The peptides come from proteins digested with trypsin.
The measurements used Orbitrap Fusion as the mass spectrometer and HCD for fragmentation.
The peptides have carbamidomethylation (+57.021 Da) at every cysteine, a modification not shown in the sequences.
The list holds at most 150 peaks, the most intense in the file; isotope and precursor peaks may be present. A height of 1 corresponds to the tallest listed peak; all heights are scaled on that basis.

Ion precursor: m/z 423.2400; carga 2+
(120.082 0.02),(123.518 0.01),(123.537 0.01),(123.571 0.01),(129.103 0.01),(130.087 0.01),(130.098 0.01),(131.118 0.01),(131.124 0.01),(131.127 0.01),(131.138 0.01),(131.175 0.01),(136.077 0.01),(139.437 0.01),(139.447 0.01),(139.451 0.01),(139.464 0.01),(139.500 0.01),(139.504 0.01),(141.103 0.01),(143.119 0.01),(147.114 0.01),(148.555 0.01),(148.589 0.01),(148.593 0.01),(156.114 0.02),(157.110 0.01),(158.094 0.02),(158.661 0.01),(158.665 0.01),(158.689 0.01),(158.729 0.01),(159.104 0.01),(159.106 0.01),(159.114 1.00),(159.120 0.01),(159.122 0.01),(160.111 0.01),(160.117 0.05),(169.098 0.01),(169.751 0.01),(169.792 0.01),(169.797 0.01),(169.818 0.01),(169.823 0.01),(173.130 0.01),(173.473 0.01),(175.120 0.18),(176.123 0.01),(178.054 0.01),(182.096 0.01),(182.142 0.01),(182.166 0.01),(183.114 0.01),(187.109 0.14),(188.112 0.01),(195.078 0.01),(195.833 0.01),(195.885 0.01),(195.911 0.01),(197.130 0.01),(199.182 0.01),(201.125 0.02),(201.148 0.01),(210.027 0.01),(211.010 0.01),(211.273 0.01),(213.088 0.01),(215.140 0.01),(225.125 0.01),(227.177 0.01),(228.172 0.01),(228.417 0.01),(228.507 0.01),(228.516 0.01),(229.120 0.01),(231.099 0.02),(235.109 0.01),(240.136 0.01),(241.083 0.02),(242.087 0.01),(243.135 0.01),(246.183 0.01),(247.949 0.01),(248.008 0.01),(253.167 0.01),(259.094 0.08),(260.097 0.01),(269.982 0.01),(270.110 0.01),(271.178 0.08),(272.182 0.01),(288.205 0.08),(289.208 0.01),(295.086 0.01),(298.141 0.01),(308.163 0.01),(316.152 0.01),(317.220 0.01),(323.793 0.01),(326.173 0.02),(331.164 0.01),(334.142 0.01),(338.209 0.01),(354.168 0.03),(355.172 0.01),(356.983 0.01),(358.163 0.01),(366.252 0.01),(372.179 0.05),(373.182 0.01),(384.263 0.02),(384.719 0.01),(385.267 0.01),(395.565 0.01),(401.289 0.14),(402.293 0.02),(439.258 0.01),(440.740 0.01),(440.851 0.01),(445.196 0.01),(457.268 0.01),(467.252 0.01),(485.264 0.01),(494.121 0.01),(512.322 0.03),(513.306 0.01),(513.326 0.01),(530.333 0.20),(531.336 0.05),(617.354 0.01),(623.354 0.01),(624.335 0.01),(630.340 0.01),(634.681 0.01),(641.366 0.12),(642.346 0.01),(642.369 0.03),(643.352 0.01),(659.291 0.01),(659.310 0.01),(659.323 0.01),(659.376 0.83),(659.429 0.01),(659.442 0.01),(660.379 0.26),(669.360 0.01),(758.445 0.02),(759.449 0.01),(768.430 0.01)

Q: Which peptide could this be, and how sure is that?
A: SVEEILR
Posterior probability: 99%

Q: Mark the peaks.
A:
y1-H2O 157.110
y1-NH3 158.094
a2 159.114
b2-H2O 169.098
y1 175.120
y1 13C 176.123
b2 187.109
b2 13C 188.112
internal IL-CO 199.182
internal VE-CO 201.125
internal EI-CO 215.140
internal EI-H2O 225.125
internal IL 227.177
internal VE 229.120
internal EE-CO 231.099
internal EE-H2O 241.083
internal EE-H2O 13C 242.087
internal EI 243.135
internal EE 259.094
internal EE 13C 260.097
y2-NH3 271.178
y2-NH3 13C 272.182
y2 288.205
y2 13C 289.208
b3-H2O 298.141
b3 316.152
internal EEI-H2O 354.168
internal EEI-H2O 13C 355.172
internal VEE 358.163
internal EEI 372.179
internal EEI 13C 373.182
y3-NH3 384.263
y3-NH3 13C 385.267
y3 401.289
y3 13C 402.293
b4 445.196
internal EEIL 485.264
y4-H2O 512.322
y4-NH3 513.306
y4-H2O 13C 513.326
y4 530.333
y4 13C 531.336
y5-H2O 641.366
y5-NH3 642.346
y5-H2O 13C 642.369
y5-NH3 13C 643.352
y5 659.376
y5 13C 660.379
y6 758.445
y6 13C 759.449

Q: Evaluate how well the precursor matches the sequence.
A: The theoretical value, m/z 423.2400, yields a relative error of 0.0 ppm.